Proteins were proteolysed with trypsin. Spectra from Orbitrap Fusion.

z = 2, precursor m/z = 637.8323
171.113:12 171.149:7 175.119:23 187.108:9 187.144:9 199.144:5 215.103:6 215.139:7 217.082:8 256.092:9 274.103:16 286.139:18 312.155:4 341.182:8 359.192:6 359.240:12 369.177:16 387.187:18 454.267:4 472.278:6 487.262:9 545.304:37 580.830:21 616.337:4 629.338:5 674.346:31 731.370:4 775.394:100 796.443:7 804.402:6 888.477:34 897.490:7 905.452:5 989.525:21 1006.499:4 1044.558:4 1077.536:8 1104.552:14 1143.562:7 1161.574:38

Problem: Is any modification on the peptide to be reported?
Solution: Nope.

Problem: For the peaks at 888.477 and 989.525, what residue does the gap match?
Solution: A gap of 101.048 fits threonine (T), residue mass 101.048.

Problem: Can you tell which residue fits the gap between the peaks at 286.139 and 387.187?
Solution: The gap amounts to 101.048; the matching residue is threonine (T) at residue mass 101.048.

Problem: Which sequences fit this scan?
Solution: IGDTLTEGEALR, firm, 99%

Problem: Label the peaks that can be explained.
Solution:
- b2, 171.113
- y1, 175.119
- internal-TL-CO, 187.144
- internal-TL, 215.139
- internal-DT, 217.082
- internal-GDT-H2O, 256.092
- internal-GDT, 274.103
- b3, 286.139
- a4, 359.192
- y3, 359.240
- b4-H2O, 369.177
- b4, 387.187
- y5, 545.304
- y6, 674.346
- y7, 775.394
- y8, 888.477
- y9, 989.525
- y10, 1104.552
- y11-H2O, 1143.562
- y11, 1161.574
Probable second peptide in the scan: VVATTGMIADAAR, charge 2, m/z 638.34; its peaks: b2 199.144, b5 472.278, y6 616.337, y8 804.402, y9 905.452, y10 1006.499, y11 1077.536